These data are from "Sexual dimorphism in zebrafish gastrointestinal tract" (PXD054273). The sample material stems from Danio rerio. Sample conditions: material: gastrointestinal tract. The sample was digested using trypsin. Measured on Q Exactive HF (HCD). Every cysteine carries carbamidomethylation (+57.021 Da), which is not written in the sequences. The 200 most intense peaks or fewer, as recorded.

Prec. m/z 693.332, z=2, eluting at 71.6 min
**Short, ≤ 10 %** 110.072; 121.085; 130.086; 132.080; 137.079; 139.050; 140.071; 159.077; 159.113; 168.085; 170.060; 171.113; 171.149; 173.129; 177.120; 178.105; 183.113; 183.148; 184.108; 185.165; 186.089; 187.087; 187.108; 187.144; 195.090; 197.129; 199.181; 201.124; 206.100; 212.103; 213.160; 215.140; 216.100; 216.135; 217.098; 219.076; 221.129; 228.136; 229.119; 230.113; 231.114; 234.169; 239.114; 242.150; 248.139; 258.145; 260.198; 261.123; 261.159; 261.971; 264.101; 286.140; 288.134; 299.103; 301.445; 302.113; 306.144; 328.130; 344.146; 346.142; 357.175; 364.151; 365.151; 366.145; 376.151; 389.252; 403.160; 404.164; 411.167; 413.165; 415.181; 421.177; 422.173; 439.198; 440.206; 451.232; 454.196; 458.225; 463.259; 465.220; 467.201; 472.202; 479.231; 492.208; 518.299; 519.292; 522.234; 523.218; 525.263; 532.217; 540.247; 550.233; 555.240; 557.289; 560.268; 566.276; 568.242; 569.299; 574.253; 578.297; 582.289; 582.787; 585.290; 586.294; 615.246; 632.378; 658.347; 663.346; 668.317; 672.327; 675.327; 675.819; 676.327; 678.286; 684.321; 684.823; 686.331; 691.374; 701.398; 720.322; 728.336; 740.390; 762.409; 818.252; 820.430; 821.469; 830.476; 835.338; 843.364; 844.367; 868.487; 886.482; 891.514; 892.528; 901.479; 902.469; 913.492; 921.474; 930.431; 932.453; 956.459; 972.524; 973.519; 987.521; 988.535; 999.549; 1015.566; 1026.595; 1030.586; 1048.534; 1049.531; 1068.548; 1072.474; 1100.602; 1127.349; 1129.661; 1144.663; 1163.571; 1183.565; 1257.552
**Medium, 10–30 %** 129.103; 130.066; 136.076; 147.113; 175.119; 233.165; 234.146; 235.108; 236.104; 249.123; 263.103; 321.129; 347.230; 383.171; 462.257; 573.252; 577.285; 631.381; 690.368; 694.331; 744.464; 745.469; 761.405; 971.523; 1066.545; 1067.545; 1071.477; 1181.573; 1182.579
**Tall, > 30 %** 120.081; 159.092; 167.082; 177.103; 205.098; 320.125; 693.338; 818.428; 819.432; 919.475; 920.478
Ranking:
1) GFDFTGALDDISK, high
Chemical formula: C62H92N14O22
Theoretical neutral mass: 1384.6511 Da
Matched intensity: 61%
Bond coverage: 11 of 12
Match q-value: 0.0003
Protein match: Aspartate aminotransferase (got2b, Q7ZWF5)
Stretches of unproven order: G1-F2
Fragment matches:
120.081 → F immonium
121.085 → F immonium isotope
129.103 → y1-H2O
130.086 → y1-NH3
147.113 → y1
159.077 → internal-TG
173.129 → internal-IS-CO
177.103 → a2
178.105 → a2 isotope
183.113 → internal-IS-H2O
187.087 → b2-H2O
201.124 → internal-IS
205.098 → b2
206.100 → b2 isotope
212.103 → internal-TGA-H2O
216.135 → y2-H2O
221.129 → internal-FT-CO
229.119 → internal-LD
230.113 → internal-TGA
231.114 → internal-FT-H2O
234.146 → y2
235.108 → internal-FD-CO
242.150 → internal-GAL
249.123 → internal-FT
263.103 → internal-FD
288.134 → internal-FTG-H2O
302.113 → b3-H2O
306.144 → internal-FTG
320.125 → b3
321.129 → b3 isotope
344.146 → internal-LDD
346.142 → internal-DFT-H2O
347.230 → y3
357.175 → internal-GALD
364.151 → internal-DFT
365.151 → internal-DFT isotope
415.181 → internal-ALDD
451.232 → y9-H2O^2
462.257 → y4
463.259 → y4 isotope
525.263 → y10-NH3^2
540.247 → a5
550.233 → b5-H2O
568.242 → b5
577.285 → y5
582.289 → y11-H2O^2
582.787 → y11-H2O^2 isotope
678.286 → b7-H2O
684.823 → precursor-NH3^2
690.368 → y6
691.374 → y6 isotope
693.338 → precursor^2
761.405 → y7
762.409 → y7 isotope
818.428 → y8
819.432 → y8 isotope
820.430 → y8 2nd isotope
919.475 → y9
920.478 → y9 isotope
921.474 → y9 2nd isotope
1048.534 → y10-H2O
1049.531 → y10-H2O isotope
1066.545 → y10
1067.545 → y10 isotope
1068.548 → y10 2nd isotope
1163.571 → y11-H2O
1181.573 → y11
1182.579 → y11 isotope